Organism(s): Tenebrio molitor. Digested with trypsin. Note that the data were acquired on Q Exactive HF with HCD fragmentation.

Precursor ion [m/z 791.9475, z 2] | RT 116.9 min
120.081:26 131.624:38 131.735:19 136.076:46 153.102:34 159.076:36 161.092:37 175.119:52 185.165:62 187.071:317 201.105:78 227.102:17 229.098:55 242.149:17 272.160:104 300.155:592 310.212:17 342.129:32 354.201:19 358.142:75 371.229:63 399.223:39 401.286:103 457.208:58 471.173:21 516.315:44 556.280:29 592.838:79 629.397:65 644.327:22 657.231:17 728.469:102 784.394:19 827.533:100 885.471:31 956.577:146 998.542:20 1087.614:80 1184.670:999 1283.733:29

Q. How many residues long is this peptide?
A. A total of 14 residues.

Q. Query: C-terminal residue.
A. Arginine, written R.

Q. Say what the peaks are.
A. 1184.670 -> y10 | 300.155 -> b3 | 187.071 -> b2 | 956.577 -> y8 | 272.160 -> a3 | 401.286 -> y3 | 728.469 -> y6 | 827.533 -> y7 | 1087.614 -> y9 | 592.838 -> y10++ | 358.142 -> int. PME | 629.397 -> y5 | 371.229 -> a4 | 457.208 -> int. VPME | 175.119 -> y1 | 516.315 -> y4 | 399.223 -> b4 | 159.076 -> a2 | 1283.733 -> y11 | 556.280 -> int. PMEVV | 310.212 -> int. LVP

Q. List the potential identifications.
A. GELVPMEVVLDLLR
Estimated probability: 99%